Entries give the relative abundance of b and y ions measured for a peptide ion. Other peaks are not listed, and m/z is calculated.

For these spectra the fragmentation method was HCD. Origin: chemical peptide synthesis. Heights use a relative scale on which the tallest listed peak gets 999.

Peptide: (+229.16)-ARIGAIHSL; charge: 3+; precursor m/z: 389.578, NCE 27
110.071=559 = imm(H) / 132.102=120 = y1 / 219.134=360 = y2 / 229.158=40 = b2++ / 349.729=120 = b5++ /
356.193=30 = y3 / 406.271=999 = b6++ / 474.801=809 = b7++ / 518.317=140 = b8++ / 597.336=10 = y6 /
698.451=20 = b5 / 811.535=80 = b6

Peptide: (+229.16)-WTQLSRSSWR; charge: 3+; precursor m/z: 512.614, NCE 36
175.119=888 = y1 / 361.198=111 = y2 / 389.701=55 = y6++ / 416.250=222 = b1 / 446.243=28 = y7++ /
448.230=166 = y3 / 501.290=166 = b6++ / 510.273=83 = y8++ / 517.297=416 = b2 / 535.262=527 = y4 /
544.806=55 = b7++ / 560.797=278 = y9++ / 588.322=305 = b8++ / 645.356=833 = b3 / 681.362=416 = b9++ /
691.363=999 = y5 / 758.440=166 = b4 / 845.472=55 = b5 / 1175.637=55 = b8

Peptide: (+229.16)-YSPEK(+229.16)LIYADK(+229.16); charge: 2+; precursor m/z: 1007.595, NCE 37
376.276=999 = y1 / 393.234=340 = b1 / 480.266=260 = b2 / 491.303=140 = y2 / 562.340=160 = y3 /
588.855=80 = b6++ / 645.397=100 = b7++ / 654.918=80 = y7++ / 706.361=100 = b4 / 725.403=290 = y4 /
726.929=60 = b8++ / 762.447=30 = b9++ / 767.966=280 = y9++ / 811.482=210 = y10++ / 819.961=170 = b10++ /
838.487=160 = y5 / 951.571=140 = y6 / 1063.619=240 = b5 / 1176.703=300 = b6 / 1289.787=250 = b7 /
1308.829=70 = y7 / 1452.850=130 = b8 / 1523.887=50 = b9 / 1534.925=150 = y9 / 1621.957=90 = y10 /
1638.914=210 = b10

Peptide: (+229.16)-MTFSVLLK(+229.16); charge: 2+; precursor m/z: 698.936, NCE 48
361.211=999 = b1 / 376.276=889 = y1 / 462.258=669 = b2 / 489.360=440 = y2 / 602.444=270 = y3 /
609.327=400 = b3 / 696.359=819 = b4 / 701.512=60 = y4 / 788.544=70 = y5 / 795.427=270 = b5 /
908.511=100 = b6 / 935.613=20 = y6 / 1021.595=20 = b7 / 1036.660=10 = y7

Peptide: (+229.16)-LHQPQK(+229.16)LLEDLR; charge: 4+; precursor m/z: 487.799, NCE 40
175.119=240 = y1 / 240.660=120 = b2++ / 288.203=999 = y2 / 304.690=130 = b3++ / 343.254=609 = b1 /
353.216=30 = b4++ / 397.585=30 = b6+++ / 403.230=50 = y3 / 417.245=20 = b5++ / 480.313=559 = b2 /
532.273=60 = y4 / 558.353=60 = y7++ / 595.874=10 = b6++ / 608.372=110 = b3 / 622.382=60 = y8++ /
645.357=90 = y5 / 670.909=170 = y9++ / 758.441=70 = y6 / 833.483=20 = b5

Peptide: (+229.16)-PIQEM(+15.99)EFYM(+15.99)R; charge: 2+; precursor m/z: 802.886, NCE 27
175.119=999 = y1 / 440.307=999 = b2 / 632.286=500 = y4 / 697.408=500 = b4

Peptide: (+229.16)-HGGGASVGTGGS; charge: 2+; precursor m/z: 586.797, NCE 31
106.050=110 = y1 / 163.071=170 = y2 / 220.093=140 = y3 / 321.140=260 = y4 / 348.685=649 = b6++ /
367.229=160 = b1 / 378.162=380 = y5 / 398.219=230 = b7++ / 426.730=689 = b8++ / 477.254=350 = b9++ /
505.764=290 = b10++ / 534.275=390 = b11++ / 538.294=100 = b4 / 609.331=410 = b5 / 696.363=739 = b6 /
795.431=999 = b7 / 852.453=529 = b8 / 953.500=230 = b9

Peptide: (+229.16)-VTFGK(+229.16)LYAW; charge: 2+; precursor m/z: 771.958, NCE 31
205.097=30 = y1 / 276.134=30 = y2 / 329.239=390 = b1 / 430.286=150 = b2 / 496.321=210 = b5++ /
552.863=460 = b6++ / 577.355=100 = b3 / 634.394=989 = b7++ / 669.913=999 = b8++ / 909.540=50 = y5 /
966.561=140 = y6 / 991.634=30 = b5 / 1104.718=20 = b6 / 1113.629=140 = y7 / 1214.677=330 = y8 /
1267.781=10 = b7

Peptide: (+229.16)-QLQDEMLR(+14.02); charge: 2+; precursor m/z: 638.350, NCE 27
189.135=899 = y1 / 358.229=390 = b1 / 433.259=320 = y3 / 471.313=160 = b2 / 562.302=879 = y4 /
599.371=130 = b3 / 677.329=50 = y5 / 714.398=999 = b4 / 805.387=160 = y6 / 843.441=370 = b5 /
918.471=270 = y7 / 974.481=290 = b6 / 1087.566=360 = b7

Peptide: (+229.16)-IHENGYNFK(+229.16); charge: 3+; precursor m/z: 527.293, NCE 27
240.660=60 = b2++ / 262.176=50 = y2++ / 305.182=120 = b3++ / 319.197=80 = y3++ / 343.254=60 = b1 /
362.203=450 = b4++ / 376.276=649 = y1 / 390.714=979 = b5++ / 400.729=40 = y4++ / 472.245=410 = b6++ /
480.313=230 = b2 / 486.261=40 = y6++ / 523.344=759 = y2 / 529.267=749 = b7++ / 550.782=20 = y7++ /
602.801=100 = b8++ / 609.356=130 = b3 / 637.387=999 = y3 / 723.399=60 = b4 / 780.420=150 = b5 /
800.450=80 = y4 / 857.472=150 = y5 / 943.484=80 = b6 / 971.515=30 = y6

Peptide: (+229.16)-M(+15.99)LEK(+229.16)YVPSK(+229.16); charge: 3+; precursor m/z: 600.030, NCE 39
280.684=40 = y3++ / 376.276=180 = y1 / 377.206=40 = b1 / 463.308=90 = y2 / 488.799=30 = b4++ /
490.290=10 = b2 / 560.361=999 = y3 / 570.330=100 = b5++ / 590.379=130 = y6++ / 619.332=20 = b3 /
619.865=80 = b6++ / 654.900=70 = y7++ / 659.429=120 = y4 / 711.442=100 = y8++ / 822.492=80 = y5

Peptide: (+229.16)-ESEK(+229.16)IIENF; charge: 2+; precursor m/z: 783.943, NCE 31
166.086=40 = y1 / 280.129=50 = y2 / 359.213=220 = b1 / 409.172=20 = y3 / 446.245=50 = b2 /
466.776=260 = b4++ / 523.318=599 = b5++ / 575.287=150 = b3 / 579.860=749 = b6++ / 644.382=999 = b7++ /
701.403=749 = b8++ / 932.545=70 = b4 / 992.598=90 = y6 / 1045.629=110 = b5 / 1121.640=30 = y7 /
1158.714=80 = b6 / 1208.672=110 = y8 / 1287.756=50 = b7

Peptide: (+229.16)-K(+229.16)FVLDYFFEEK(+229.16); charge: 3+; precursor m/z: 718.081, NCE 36
294.218=40 = b1++ / 367.752=110 = b2++ / 376.276=140 = y1 / 417.286=200 = b3++ / 473.828=90 = b4++ /
505.318=180 = y2 / 531.342=999 = b5++ / 587.428=30 = b1 / 612.873=300 = b6++ / 634.361=200 = y3 /
686.407=190 = b7++ / 734.497=20 = b2 / 759.942=50 = b8++ / 781.429=280 = y4 / 824.463=50 = b9++ /
833.565=40 = b3 / 888.984=20 = b10++ / 928.498=130 = y5 / 946.649=20 = b4 / 1061.676=110 = b5 /
1091.561=140 = y6 / 1206.588=70 = y7 / 1224.739=40 = b6 / 1319.672=50 = y8 / 1371.808=30 = b7 /
1565.809=10 = y10

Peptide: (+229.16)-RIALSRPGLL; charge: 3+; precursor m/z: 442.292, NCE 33
132.102=999 = y1 / 193.639=695 = b1++ / 245.186=174 = y2 / 250.181=87 = b2++ / 285.700=174 = b3++ /
342.242=130 = b4++ / 385.758=130 = b5++ / 386.271=130 = b1 / 399.260=391 = y4 / 463.809=304 = b6++ /
540.846=87 = b8++ / 555.361=87 = y5 / 597.388=130 = b9++ / 642.393=912 = y6 / 755.477=348 = y7 /
826.515=217 = y8 / 939.599=130 = y9